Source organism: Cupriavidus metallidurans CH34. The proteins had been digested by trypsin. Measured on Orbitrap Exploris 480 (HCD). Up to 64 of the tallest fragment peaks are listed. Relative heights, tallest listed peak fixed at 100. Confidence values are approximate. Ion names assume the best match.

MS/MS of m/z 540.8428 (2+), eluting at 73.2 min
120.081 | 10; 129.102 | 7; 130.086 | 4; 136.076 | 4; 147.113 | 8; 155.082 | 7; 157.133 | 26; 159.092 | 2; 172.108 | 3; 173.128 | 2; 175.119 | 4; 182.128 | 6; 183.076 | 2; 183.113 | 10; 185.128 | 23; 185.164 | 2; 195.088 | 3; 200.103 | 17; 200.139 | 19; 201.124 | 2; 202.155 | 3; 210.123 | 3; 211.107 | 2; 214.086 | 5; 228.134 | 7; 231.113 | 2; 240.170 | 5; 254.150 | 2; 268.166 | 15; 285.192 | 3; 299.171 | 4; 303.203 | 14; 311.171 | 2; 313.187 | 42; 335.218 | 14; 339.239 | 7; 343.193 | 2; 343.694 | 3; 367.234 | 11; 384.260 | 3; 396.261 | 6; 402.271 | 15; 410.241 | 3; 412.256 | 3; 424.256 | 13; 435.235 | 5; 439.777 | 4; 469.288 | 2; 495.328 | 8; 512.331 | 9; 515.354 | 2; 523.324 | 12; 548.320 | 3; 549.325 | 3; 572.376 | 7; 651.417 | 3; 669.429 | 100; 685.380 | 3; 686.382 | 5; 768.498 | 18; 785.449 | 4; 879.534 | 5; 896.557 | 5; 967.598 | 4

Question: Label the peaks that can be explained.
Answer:
ion	m/z
y1+ +K	147.11
y3+ +GV	303.20
y4+ +V	402.27
y5+ +I	515.35
y6+ +G	572.38
y7+ +P	669.43
y7++	335.22
y8+ +V	768.50
y9+ +Q	896.56
y10+ +A	967.60
b2+ +LA	185.13
b3+ +Q	313.19
b4+ +V	412.26
y1-H2O+	129.10
y1-NH3+	130.09
y4-H2O+	384.26
y9-NH3+	879.53
b6-H2O+	548.32
a2+	157.13
a3+	285.19
internal PG	155.08
internal AQ-CO	172.11
internal AQ	200.10
internal QV-CO	200.14
internal QV	228.13
internal VPG	254.15
internal PGI	268.17
internal AQV	299.17
internal VPGI	367.23
internal PGIVG	424.26
internal PGIVGV	523.32

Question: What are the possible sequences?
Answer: LAQVPGIVGVK, 99%

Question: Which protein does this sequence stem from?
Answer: 4-hydroxy-tetrahydrodipicolinate synthase (dapA, Q1LPH2), residues 153 to 163.